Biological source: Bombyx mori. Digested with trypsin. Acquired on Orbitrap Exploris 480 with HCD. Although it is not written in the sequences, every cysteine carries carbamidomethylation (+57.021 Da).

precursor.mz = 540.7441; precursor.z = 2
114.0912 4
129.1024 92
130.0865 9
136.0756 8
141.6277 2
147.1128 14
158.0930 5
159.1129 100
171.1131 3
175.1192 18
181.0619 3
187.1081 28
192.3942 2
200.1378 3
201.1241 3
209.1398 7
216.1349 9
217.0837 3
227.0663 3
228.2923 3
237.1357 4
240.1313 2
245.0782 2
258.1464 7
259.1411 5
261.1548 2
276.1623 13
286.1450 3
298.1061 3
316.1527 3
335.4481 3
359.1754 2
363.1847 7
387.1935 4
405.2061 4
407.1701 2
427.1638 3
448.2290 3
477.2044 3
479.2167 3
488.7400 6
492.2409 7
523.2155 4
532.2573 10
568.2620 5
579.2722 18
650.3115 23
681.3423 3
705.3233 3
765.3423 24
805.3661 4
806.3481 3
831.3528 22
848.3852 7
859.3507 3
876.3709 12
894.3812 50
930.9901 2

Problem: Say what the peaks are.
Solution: y1 +R (175.1192); y2 +T (276.1623); y3 +E (405.2061); y4 +S (492.2409); y5 +S (579.2722); y6 +A (650.3115); y7 +D (765.3423); y8 +E (894.3812); b2 +SV (187.1081); b3 +E (316.1527); y1-NH3 (158.0930); y2-NH3 (259.1411); y3-H2O (387.1935); y8-H2O (876.3709); a2 (159.1129); int. SE (217.0837); int. ED-H2O (227.0663); int. ED (245.0782)

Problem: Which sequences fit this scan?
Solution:
1. SVEDASSETR (prob. 99%)

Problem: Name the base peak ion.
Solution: The signal at m/z 159.1129 is annotated a2: the first 2 residues (SV), charge 1+, minus CO.

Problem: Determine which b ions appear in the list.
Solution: b2 and b3.

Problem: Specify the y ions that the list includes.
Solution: y1, y2, y3, y4, y5, y6, y7 and y8.

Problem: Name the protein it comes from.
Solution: Uncharacterized protein (A0A8R2C5M2), residues 369 to 378; it is shared, with other genes numbering 1.